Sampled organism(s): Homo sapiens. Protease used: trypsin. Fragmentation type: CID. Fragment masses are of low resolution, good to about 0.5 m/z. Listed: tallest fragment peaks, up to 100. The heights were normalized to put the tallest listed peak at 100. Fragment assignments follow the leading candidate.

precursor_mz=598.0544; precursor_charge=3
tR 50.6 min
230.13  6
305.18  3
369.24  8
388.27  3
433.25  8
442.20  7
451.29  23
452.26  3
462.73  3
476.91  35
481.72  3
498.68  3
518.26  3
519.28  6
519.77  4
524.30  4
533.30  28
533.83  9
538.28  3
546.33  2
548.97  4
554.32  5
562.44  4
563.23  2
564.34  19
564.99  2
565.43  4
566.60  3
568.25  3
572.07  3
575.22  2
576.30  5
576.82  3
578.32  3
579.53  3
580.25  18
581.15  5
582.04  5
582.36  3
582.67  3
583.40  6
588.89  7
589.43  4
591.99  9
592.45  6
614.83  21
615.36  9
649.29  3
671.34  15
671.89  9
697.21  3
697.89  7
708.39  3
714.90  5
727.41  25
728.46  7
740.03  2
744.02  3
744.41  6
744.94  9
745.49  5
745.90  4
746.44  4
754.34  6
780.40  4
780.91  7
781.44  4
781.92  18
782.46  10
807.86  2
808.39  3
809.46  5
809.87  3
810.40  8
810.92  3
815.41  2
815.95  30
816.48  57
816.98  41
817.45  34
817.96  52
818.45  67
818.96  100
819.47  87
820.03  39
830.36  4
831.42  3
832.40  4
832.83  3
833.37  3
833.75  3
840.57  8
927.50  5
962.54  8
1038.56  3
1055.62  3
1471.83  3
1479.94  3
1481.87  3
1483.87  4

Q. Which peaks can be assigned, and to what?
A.
- 451.29: y1
- 564.34: y2
- 727.41: y3
- 840.57: y4
- 927.50: y5
- 1055.62: y6
- 369.24: b1^2+
- 476.91: b3^2+
- 533.30: b4^2+
- 614.83: b5^2+
- 671.34: b6^2+
- 591.99: precursor-H2O^3+
- 452.26: y1 isotope
- 728.46: y3 isotope

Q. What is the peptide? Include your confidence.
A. [+304.2071]-K[+304.2071]QSLYLK[+304.2071]
Probability correct: 0.99